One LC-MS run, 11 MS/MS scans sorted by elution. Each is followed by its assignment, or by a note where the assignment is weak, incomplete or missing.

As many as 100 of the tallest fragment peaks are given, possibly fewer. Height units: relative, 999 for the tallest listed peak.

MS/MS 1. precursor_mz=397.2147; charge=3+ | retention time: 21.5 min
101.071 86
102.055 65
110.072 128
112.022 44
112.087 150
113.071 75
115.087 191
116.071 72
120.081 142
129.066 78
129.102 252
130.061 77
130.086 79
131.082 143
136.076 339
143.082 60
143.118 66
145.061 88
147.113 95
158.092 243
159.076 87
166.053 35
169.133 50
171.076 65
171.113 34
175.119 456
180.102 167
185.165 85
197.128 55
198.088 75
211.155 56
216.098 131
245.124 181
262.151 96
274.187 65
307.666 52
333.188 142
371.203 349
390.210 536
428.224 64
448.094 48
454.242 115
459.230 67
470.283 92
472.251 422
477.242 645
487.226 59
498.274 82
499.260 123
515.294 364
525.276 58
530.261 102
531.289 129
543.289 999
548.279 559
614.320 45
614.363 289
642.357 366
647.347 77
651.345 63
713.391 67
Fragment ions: none
Putative IDs: unidentified
Precursor neutral mass: 1188.622 Da

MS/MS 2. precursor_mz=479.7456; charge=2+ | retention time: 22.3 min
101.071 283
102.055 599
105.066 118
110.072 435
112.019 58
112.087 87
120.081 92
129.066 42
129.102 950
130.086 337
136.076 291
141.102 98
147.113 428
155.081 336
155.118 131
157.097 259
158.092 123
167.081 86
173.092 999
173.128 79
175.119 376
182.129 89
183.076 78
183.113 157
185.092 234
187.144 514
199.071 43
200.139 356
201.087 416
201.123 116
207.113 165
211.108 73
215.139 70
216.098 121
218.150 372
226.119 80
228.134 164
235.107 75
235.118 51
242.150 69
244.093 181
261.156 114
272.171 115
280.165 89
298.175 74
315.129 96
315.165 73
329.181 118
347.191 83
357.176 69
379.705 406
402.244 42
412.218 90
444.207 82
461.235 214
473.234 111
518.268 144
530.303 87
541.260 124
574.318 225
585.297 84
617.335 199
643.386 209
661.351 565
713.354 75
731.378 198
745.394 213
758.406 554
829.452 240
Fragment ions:
102.06: E immonium
129.10: y1-H2O
130.09: y1-NH3
147.11: y1
173.09: a2
183.08: b2-H2O
200.14: y2-H2O
201.09: b2
201.12: y2-NH3
218.15: y2
280.17: internal-PSI-H2O
298.18: internal-PSI
315.13: internal-NEA
315.17: internal-SIN
329.18: y3-H2O
347.19: y3
357.18: internal-INE
379.71: y7^2
412.22: internal-PSIN
444.21: y4-NH3
461.24: y4
541.26: internal-PSINE
574.32: y5
661.35: y6
758.41: y7
Putative IDs:
1. AEPSINEAK [almost certain, 99%]
Modifications: none
Theoretical neutral mass: 957.4767 Da
Precursor neutral mass: 957.477 Da

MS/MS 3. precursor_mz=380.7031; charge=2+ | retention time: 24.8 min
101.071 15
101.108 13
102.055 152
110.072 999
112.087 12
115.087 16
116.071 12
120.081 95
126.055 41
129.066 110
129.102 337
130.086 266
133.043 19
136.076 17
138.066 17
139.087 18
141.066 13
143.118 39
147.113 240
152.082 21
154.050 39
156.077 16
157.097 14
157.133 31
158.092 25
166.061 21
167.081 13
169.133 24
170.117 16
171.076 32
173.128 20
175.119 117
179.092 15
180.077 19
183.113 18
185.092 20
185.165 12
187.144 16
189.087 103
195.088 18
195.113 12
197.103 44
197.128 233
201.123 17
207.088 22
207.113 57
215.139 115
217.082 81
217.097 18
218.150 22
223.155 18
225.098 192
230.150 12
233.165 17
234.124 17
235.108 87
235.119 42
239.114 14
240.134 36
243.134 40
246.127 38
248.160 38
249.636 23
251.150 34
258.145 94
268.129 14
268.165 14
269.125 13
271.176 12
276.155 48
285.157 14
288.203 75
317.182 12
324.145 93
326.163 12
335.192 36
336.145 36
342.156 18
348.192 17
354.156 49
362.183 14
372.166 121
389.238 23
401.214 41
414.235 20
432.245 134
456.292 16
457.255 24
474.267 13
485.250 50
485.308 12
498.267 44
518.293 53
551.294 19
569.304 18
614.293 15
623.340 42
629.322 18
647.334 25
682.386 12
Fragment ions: none
Putative IDs: unknown
Precursor neutral mass: 759.392 Da

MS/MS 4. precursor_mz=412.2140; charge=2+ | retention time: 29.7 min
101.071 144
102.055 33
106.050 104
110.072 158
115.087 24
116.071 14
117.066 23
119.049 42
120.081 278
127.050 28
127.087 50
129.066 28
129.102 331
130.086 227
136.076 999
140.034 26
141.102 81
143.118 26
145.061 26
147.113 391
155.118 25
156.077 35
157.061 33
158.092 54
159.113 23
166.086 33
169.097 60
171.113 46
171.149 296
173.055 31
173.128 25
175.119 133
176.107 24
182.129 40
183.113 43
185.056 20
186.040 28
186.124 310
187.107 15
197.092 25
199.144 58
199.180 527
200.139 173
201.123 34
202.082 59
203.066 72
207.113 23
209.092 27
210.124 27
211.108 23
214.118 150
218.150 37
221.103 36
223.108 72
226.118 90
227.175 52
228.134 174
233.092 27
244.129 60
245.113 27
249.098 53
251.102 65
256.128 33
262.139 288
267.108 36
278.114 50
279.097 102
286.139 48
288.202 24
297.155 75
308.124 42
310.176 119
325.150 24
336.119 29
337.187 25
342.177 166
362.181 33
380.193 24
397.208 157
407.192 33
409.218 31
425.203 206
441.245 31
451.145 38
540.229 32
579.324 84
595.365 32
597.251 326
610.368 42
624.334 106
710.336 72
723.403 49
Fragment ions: none
Putative IDs: none found
Precursor neutral mass: 822.413 Da

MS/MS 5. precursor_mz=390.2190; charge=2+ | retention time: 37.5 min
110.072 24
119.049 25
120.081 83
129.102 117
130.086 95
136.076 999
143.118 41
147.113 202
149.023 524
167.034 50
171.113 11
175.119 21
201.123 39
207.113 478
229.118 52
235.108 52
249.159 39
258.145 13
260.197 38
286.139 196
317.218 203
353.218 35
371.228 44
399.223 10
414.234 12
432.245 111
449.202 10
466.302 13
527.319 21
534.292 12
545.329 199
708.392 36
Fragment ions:
129.10: y1-H2O
130.09: y1-NH3
136.08: Y immonium
143.12: internal-IG-CO
147.11: y1
171.11: internal-IG
201.12: internal-EV-CO
207.11: a2
229.12: internal-EV
235.11: b2
317.22: y3
399.22: internal-EVIG
527.32: y5-H2O
545.33: y5
708.39: y6
Putative IDs:
1. AYEVIGK [about even, 60%]
Precursor neutral mass: 778.423 Da

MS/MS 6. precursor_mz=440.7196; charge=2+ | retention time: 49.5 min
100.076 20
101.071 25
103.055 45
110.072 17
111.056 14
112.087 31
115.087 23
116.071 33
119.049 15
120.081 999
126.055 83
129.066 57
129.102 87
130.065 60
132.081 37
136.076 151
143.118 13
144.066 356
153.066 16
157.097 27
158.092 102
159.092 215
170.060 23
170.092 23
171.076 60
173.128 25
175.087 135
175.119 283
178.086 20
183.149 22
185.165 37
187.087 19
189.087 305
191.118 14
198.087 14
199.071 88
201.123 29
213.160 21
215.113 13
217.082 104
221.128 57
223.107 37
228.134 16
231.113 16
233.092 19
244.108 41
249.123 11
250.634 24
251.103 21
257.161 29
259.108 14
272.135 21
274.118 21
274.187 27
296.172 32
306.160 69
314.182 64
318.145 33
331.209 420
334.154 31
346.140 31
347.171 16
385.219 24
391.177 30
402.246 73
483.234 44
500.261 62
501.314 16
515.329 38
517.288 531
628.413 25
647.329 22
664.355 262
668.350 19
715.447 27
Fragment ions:
112.09: R-NH3 immonium
120.08: F immonium
129.10: internal-GV-CO
157.10: internal-GV
158.09: y1-NH3
159.09: W immonium
175.12: y1
189.09: a2
199.07: b2-H2O
217.08: b2
221.13: internal-TF-CO
231.11: internal-TF-H2O
244.11: internal-WG
249.12: internal-TF
250.63: y4-NH3^2
257.16: y2-NH3
274.19: y2
306.16: internal-FW-CO
314.18: y3-NH3
331.21: y3
334.15: internal-FW
346.14: b3-H2O
391.18: internal-FWG
500.26: y4-NH3
517.29: y4
647.33: y5-NH3
664.36: y5
Putative IDs:
1. DTFWGVR [highly likely, 90%]
Modifications: none
Theoretical neutral mass: 879.4239 Da
Precursor neutral mass: 879.425 Da
Likely co-fragmented peptide: YSLLGGLR, 2+, precursor 439.76. Ions: b2 251.10, y4 402.25, y5 515.33, y6 628.41, y7 715.45

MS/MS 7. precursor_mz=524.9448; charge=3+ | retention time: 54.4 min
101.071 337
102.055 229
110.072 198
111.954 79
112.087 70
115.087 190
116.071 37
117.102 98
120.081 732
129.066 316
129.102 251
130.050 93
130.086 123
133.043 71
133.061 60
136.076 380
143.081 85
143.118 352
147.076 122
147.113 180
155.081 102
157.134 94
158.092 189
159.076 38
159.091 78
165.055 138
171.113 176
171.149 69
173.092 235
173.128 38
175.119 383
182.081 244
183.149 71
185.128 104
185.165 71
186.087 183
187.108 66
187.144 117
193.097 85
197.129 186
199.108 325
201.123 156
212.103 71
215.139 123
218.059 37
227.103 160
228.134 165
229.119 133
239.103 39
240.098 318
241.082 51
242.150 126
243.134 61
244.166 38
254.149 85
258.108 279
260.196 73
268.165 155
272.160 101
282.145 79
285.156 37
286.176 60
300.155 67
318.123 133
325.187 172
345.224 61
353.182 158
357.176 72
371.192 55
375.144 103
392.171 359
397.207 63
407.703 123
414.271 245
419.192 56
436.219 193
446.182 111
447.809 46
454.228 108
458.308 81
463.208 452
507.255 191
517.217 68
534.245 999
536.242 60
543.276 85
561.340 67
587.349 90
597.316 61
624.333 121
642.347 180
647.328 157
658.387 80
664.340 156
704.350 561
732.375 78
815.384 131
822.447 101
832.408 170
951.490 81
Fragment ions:
101.07: Q immonium
102.06: a1
112.09: R-NH3 immonium
133.04: C(cam) immonium
158.09: y1-NH3
175.12: y1
240.10: b2-H2O
241.08: b2-NH3
242.15: internal-GIA
254.15: internal-TAV-H2O
258.11: b2
268.17: internal-LTA-H2O
272.16: internal-TAV
285.16: internal-VQG
286.18: internal-LTA
318.12: y2-NH3
353.18: b3-H2O
371.19: b3
375.14: y3-NH3
392.17: y3
446.18: y4-NH3
454.23: b4-H2O
463.21: y4
517.22: y5-NH3
534.25: y5
543.28: b5
624.33: b6-H2O
642.35: b6
647.33: y6
704.35: y7
815.38: y8-NH3
832.41: y8
Putative IDs:
1. EQLTAVVQGIAAGC[Carbamidomethyl]R [almost certain, 99%]
Modifications: carbamidomethylation on C14
Theoretical neutral mass: 1571.8090 Da
Precursor neutral mass: 1571.813 Da

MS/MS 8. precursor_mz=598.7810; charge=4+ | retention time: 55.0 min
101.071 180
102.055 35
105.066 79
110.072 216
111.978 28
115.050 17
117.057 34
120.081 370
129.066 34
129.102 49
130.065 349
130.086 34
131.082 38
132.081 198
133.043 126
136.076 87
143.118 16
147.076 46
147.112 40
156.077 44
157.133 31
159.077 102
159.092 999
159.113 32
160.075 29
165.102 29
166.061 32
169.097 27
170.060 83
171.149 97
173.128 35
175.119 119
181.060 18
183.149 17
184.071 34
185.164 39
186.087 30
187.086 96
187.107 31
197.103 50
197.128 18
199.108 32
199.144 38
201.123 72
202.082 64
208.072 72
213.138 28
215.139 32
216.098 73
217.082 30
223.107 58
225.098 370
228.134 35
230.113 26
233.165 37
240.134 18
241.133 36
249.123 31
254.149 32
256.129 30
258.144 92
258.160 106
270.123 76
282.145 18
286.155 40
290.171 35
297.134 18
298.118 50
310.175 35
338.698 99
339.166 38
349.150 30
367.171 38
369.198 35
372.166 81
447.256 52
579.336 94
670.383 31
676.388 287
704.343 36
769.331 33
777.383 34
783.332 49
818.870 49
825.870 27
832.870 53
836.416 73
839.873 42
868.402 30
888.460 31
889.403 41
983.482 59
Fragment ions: none
Putative IDs: unknown
Precursor neutral mass: 2391.095 Da

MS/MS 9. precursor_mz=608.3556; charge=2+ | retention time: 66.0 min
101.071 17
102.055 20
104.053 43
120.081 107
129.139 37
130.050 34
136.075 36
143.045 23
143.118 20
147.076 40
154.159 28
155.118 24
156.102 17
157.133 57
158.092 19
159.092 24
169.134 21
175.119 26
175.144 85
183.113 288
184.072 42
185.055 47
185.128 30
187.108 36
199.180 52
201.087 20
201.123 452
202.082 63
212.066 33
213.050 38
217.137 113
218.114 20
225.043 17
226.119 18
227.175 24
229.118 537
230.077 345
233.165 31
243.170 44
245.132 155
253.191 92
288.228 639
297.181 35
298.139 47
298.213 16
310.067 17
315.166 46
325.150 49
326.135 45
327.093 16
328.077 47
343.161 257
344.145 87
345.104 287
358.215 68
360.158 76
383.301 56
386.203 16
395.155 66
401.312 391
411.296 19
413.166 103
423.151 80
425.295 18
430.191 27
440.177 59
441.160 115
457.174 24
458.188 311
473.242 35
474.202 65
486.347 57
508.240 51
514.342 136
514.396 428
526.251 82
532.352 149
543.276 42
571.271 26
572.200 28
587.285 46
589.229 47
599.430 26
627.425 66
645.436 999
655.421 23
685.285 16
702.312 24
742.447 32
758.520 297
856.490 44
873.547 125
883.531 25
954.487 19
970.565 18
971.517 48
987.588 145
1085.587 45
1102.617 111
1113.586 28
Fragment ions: none
Putative IDs: unassigned
Precursor neutral mass: 1214.697 Da

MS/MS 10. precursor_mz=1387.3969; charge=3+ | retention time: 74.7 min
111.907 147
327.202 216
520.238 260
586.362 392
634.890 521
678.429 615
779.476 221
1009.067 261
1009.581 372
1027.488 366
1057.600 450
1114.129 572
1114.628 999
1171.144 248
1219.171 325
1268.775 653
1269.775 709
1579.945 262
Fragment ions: none
Putative IDs: unidentified
Precursor neutral mass: 4159.169 Da

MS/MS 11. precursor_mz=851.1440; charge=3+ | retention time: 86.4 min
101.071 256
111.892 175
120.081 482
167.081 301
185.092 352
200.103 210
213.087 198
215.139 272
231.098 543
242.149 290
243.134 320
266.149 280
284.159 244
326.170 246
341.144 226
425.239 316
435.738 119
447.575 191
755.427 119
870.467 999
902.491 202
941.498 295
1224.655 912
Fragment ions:
101.07: Q immonium
120.08: F immonium
167.08: internal-PS-H2O
185.09: internal-PS
200.10: internal-QA
213.09: internal-PD
215.14: a2
231.10: internal-ET
242.15: internal-IQ
243.13: b2
266.15: internal-PSV-H2O
284.16: internal-PSV
326.17: b3-H2O
341.14: internal-PDQ
425.24: b4-H2O
435.74: y8^2
755.43: b7
870.47: y8
902.49: b8
941.50: y9
1224.66: y12
Putative IDs:
1. LETVIQAFIQALPSVAPDQAQALK [highly likely, 90%]
Modifications: none
Theoretical neutral mass: 2550.4057 Da
Precursor neutral mass: 2550.410 Da

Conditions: Biological source: Synechococcus elongatus PCC 7942 = FACHB-805. Conditions of this sample: strain: PCC 7942; material: isolated thylakoid membranes; genotype: wild type; medium: BG11; treatment: growth light (40 µmol photons m-2 s-1); time: 14 days. The proteins were cleaved with trypsin. Source instrument: Q Exactive.